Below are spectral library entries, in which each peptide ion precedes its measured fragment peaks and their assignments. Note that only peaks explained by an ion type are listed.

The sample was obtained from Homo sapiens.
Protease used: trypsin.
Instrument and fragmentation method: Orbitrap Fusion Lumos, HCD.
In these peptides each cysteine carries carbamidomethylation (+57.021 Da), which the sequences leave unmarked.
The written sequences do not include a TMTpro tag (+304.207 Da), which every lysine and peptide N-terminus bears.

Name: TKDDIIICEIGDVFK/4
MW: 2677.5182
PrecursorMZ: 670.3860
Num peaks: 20
120.0804 17 imm(F)
262.0849 3 int. CE-28
286.1391 3 int. IGD
290.0798 11 int. CE
305.2138 7 cleaved tag
403.1636 6 int. ICE
451.3193 43 y1
477.2985 7 b3^2
534.8119 48 b4^2
591.3538 77 b5^2
598.3874 68 y2
647.8955 100 b6^2
697.4551 8 y3
704.4378 42 b7^2
784.4526 14 b8^2
812.4818 5 y4
848.9741 31 b9^2
869.5035 16 y5
991.5392 10 b12^2
1294.7847 3 b6
Confidence: 99%